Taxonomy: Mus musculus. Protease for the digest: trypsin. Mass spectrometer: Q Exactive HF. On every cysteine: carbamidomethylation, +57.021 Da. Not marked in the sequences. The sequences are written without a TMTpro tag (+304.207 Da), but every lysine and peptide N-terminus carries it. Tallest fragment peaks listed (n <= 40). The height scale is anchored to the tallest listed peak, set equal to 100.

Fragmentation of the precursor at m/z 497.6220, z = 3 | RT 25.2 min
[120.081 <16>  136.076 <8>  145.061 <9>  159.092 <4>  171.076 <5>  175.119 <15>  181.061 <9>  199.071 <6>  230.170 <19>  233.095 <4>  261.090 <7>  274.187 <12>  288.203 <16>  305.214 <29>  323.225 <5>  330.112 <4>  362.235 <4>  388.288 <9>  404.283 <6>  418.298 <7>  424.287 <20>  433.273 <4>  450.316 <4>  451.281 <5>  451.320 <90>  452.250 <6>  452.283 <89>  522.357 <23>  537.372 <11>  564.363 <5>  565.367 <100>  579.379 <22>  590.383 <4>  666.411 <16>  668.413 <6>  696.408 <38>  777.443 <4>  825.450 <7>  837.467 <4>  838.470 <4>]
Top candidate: FIMESGAK
How sure: 99%
Theoretical neutral mass: 1489.8460 Da; Precursor error: -1.2 ppm; Protein: Small ribosomal subunit protein uS3 (Rps3, P62908); Organism: Mus musculus
Peak assignments:
120.081,Imm-F
145.061,SG internal
233.095,ME-CO internal
261.090,ME internal
305.214,cleaved tag
424.287,a1
451.320,y1
452.283,b1
522.357,y2
537.372,a2
565.367,b2
579.379,y3
666.411,y4
668.413,a3
696.408,b3
777.443,y5-H2O
825.450,b4